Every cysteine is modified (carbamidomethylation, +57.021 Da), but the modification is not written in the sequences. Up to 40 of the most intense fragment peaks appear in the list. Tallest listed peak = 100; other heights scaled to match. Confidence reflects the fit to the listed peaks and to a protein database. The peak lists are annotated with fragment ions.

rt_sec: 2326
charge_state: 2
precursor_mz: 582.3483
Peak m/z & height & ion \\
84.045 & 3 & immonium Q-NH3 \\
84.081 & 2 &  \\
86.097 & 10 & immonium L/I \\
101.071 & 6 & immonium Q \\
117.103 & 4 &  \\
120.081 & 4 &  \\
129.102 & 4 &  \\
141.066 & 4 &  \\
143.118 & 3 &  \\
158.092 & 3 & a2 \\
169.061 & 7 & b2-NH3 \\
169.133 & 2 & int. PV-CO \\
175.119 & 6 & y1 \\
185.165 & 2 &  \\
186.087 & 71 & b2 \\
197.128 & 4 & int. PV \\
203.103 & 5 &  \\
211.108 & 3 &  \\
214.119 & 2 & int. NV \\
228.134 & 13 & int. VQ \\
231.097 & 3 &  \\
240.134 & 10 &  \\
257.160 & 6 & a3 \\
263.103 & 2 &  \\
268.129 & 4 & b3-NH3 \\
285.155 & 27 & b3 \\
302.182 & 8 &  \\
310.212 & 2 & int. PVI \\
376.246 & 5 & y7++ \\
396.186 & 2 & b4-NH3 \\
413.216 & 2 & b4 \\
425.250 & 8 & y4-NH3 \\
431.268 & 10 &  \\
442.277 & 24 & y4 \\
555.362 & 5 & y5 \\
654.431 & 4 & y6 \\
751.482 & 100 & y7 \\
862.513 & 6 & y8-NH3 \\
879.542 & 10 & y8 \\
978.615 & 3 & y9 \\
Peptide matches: {"ANVQPVIPGLR": "99%"}
Modifications: none | Molecular formula: C52H90N16O14 | Theoretical neutral mass: 1162.6822 Da | Precursor mass error: -0.2 ppm | Matched intensity: 84% | Backbone bonds with an ion: 7 of 10 | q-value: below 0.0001 | Organism: Myxococcus xanthus | Order not shown by the fragments: A1-N2, P8-L10

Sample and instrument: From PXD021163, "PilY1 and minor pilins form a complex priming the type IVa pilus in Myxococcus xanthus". Derived from Myxococcus xanthus DK 1622. The protease here was trypsin. The peptides were measured on Q Exactive.